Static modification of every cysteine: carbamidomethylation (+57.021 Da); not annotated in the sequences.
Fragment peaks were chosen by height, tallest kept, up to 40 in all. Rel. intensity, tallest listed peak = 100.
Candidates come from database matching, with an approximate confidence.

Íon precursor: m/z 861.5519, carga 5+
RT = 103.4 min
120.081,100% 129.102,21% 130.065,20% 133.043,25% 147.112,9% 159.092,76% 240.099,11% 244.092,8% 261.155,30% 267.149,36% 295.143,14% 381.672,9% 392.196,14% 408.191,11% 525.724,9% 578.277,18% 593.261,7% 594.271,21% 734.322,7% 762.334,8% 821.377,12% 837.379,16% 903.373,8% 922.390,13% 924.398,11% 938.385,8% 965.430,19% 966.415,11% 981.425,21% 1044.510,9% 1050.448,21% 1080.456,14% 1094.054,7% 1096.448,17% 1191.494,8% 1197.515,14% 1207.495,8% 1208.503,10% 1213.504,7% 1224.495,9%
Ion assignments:
y(1) +K	147.11
y(2) +N	261.16
y(3) +M[Oxidation]	408.19
y(4) +W	594.27
y(6) +GW	837.38
y(7) +S	924.40
y(8) +G	981.43
y(9) +D	1096.45
y(10) +Q	1224.50
y(18)++	1080.46
b(2) +FF	295.14
b(6)	734.32
b(8) +GM	922.39
b(9) +Q	1050.45
b(9)++	525.72
b(10) +F	1197.52
y(1)-H2O	129.10
y(10)-NH3	1207.50
a(2)	267.15
QD internal	244.09
imm F	120.08
imm C(cam)	133.04
imm W	159.09
y(10)-NH3 isotope	1208.50
Candidates:
1. FFTSHNGMQFSTWDNDNDKFEGNCAEQDGSGWWM[Oxidation]NK (prob. 0.85)
Mods: oxidation on M34 | Elemental formula: C186H251N51O63S3 | Calculated mass: 4302.7167 Da | Matched intensity: 75% | Protein match: Fibrinogen gamma chain (FGG, P02679) | Protein's organism: Homo sapiens

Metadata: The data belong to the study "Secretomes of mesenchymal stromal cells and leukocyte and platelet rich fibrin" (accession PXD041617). Species of origin: Homo sapiens. Sample conditions: material: L-PRF conditioned medium; extract: conditioned medium, 3 kDa ultrafiltration. Peptides were generated by digestion with trypsin. The mass spectrometer used was LTQ Orbitrap Elite, with HCD as the fragmentation method.